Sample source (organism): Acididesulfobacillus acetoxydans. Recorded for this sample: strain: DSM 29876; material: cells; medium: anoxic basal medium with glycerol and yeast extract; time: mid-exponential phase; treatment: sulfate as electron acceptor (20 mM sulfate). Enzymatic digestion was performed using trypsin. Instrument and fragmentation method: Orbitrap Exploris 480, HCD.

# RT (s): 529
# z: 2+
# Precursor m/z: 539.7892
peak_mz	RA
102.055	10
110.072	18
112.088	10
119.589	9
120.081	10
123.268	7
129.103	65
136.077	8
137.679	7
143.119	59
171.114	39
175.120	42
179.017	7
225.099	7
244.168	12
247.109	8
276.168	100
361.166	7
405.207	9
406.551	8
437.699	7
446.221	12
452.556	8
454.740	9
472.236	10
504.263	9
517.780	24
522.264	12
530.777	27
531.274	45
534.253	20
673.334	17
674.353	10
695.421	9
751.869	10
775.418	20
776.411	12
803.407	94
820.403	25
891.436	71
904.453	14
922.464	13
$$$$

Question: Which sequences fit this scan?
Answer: AVAFREETR
Assignment confidence: 0.99
Competing matches: -

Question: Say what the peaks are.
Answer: y1 175.120 | y2 276.168 | y3 405.207 | y4 534.253 | y7^2 454.740 | y8^2 504.263 | b2 171.114 | b6 674.353 | b7 803.407 | b8 904.453 | y5-NH3 673.334 | y6-NH3 820.403 | y7-NH3 891.436 | y7-NH3^2 446.221 | a2 143.119 | prec-H2O^2 530.777 | prec-NH3^2 531.274 | imm(E) 102.055 | imm(R-NH3) 112.088 | imm(F) 120.081

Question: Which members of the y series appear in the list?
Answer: y1, y2, y3, y4, y7 and y8.

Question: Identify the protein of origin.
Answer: Adenylyl-sulfate reductase (DEACI_0465, A0A8S0XAH9), residues 574 to 582.

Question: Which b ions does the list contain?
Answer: b2, b6, b7 and b8.

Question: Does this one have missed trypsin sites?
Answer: The number of missed sites is 1: after R5.